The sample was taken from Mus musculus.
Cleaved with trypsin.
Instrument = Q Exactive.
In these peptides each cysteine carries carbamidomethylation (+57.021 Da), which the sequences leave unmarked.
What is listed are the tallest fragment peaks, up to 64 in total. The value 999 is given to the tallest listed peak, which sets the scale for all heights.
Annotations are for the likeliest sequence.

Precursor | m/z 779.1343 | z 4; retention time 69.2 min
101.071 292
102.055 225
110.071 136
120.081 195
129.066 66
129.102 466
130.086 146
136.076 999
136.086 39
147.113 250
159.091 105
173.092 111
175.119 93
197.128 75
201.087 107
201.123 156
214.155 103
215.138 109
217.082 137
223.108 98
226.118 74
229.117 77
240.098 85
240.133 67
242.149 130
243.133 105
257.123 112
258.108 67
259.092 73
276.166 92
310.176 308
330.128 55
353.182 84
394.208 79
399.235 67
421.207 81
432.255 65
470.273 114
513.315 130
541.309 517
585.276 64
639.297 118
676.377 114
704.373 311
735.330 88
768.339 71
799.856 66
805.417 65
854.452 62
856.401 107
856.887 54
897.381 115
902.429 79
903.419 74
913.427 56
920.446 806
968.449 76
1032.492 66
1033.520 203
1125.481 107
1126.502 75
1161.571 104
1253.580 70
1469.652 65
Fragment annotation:
147.113  y1 +K
310.176  y2 +Y
639.297  y5 +AEE
768.339  y6 +E
897.381  y7 +E
1125.481  y9 +DL
1253.580  y10 +K
1469.652  y12 +SE
735.330  y12++
799.856  y13++ +E
856.401  y14++ +L
399.235  b3 +RLE
470.273  b4 +A
541.309  b5 +A
704.373  b6 +Y
805.417  b7 +T
920.446  b8 +D
1033.520  b9 +L
1161.571  b10 +Q
129.102  y1-H2O
130.086  y1-NH3
421.207  y3-H2O
968.449  y16-NH3++
1032.492  y17-NH3++
394.208  b7-H2O++
902.429  b8-H2O
903.419  b8-NH3
513.315  a5
676.377  a6
173.092  int(EA-CO)
201.087  int(EA)
201.123  int(DL-CO)
214.155  int(LQ-CO)
215.138  int(LE-CO)
217.082  int(TD)
229.117  int(DL)
242.149  int(LQ)
243.133  int(LE)
257.123  int(QQ)
259.092  int(EE)
330.128  int(EEA)
101.071  imm(Q)
102.055  imm(E)
136.076  imm(Y)
Likeliest peptide: RLEAAYTDLQQILESEKDLEEAEEYK (99%)
Calculated mass: 3112.5088 Da
Explained intensity: 82%
Protein: Tubulin-specific chaperone A (Tbca, P48428)
Species: Mus musculus
Neutral mass: 3112.508 Da
Residues the ladder does not order: R1-E3, Q11-I12, S15-E16, D18-L19, A22-E24